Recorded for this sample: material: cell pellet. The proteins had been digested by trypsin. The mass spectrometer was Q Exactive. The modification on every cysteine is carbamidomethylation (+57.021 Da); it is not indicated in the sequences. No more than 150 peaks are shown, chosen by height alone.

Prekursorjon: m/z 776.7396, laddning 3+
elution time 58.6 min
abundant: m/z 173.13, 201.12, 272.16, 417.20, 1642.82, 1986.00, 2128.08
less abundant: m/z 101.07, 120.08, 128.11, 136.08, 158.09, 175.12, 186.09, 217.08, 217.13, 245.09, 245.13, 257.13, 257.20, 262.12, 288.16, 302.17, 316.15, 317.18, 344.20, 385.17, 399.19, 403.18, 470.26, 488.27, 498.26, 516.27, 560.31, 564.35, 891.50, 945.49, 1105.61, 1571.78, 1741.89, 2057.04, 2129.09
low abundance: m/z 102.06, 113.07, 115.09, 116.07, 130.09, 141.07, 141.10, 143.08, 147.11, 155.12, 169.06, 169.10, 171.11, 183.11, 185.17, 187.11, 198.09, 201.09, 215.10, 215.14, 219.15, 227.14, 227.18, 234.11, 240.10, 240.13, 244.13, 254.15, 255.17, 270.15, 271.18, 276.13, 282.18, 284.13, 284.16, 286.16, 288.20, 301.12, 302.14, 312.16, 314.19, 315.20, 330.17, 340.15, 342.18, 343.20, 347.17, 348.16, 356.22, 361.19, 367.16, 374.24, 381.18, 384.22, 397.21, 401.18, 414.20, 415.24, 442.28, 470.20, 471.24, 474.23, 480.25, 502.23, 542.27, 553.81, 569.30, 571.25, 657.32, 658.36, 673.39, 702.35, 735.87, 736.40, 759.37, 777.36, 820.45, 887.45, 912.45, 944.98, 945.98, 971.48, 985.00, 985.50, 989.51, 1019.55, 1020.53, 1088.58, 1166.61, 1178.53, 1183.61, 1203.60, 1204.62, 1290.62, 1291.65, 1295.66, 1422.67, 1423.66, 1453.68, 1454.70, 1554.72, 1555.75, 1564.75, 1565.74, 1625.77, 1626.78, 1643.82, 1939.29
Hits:
1. TVAAPFVATYSDVNRGDYLIR	99%
Formula: C105H162N28O32; Calculated mass: 2327.1910 Da; Intensity explained: 62%; Residues whose order the peaks leave open: T1-V2, Y10-D12, V13-R15, G16-D17, Y18-L19
Fragment annotation: 115.09: int(AA-CO), 120.08: imm F, 136.08: imm Y, 141.10: int(AP-CO), 143.08: int(AA), 158.09: y1-NH3, 169.10: int(AP), 171.11: int(VA), 173.13: a2, 175.12: y1, 183.11: b2-H2O, 187.11: int(DV-CO), 201.12: b2, 215.10: int(DV), 217.13: int(PF-CO), 227.18: int(LI), 240.13: int(AAP), 245.13: int(PF), 254.15: b3-H2O, 271.18: y2-NH3, 272.16: b3, 288.20: y2, 315.20: a4, 343.20: b4, 344.20: int(PFV), 415.24: int(APFV), 564.35: y4, 569.30: b6-H2O, 735.87: y12++, 736.40: y6, 944.98: y16++, 945.49: y16++ M+1, 985.00: y17-NH3++, 985.50: y17-NH3++ M+1, 989.51: y8-NH3, 1088.58: y9-NH3, 1105.61: y9, 1571.78: y13, 1642.82: y14, 1643.82: y14 M+1, 1741.89: y15, 1986.00: y17, 2057.04: y18, 2128.08: y19, 2129.09: y19 M+1
Apparently also in the isolation window: NAAEFQAFIGENIK (2+), giving 147.11: y1, 186.09: b2, 257.13: b3, 374.24: y3, 560.31: y5, 673.39: y6, 820.45: y7, 891.50: y8, 1019.55: y9, 1295.66: y11